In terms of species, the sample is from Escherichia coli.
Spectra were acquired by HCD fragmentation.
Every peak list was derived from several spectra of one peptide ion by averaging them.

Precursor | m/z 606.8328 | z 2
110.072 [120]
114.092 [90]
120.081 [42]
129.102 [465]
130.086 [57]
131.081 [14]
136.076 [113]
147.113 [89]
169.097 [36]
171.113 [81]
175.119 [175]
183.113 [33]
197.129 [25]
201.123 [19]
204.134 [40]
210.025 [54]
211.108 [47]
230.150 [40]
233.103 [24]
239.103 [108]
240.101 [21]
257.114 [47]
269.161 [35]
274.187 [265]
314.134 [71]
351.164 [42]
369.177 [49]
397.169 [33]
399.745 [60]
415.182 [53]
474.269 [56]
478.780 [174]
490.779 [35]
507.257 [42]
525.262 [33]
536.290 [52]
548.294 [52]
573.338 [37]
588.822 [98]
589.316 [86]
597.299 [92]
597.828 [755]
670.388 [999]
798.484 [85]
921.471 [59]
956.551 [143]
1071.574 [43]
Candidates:
1. (ac)-VDGTKPVAEVR, 99%
Modifications: acetylation on the N-terminus; Theoretical neutral mass: 1211.6510 Da; Bonds covered: 9 of 10; Protein match: Adenylate kinase (adk, P69441); Species: Escherichia coli
Matched peaks: 175.119 [y1+], 274.187 [y2+], 474.269 [y4+], 573.338 [y5+], 670.388 [y6+], 798.484 [y7+], 399.745 [y7++], 956.551 [y9+], 478.780 [y9++], 1071.574 [y10+], 536.290 [y10++], 257.114 [b2+], 314.134 [b3+], 415.182 [b4+], 239.103 [b2-H2O+], 397.169 [b4-H2O+], 525.262 [b5-H2O+], 921.471 [b9-H2O+], 114.092 [a1+], 597.828 [precursor-H2O++], 171.113 [VA internal], 197.129 [PV internal], 230.150 [TK internal]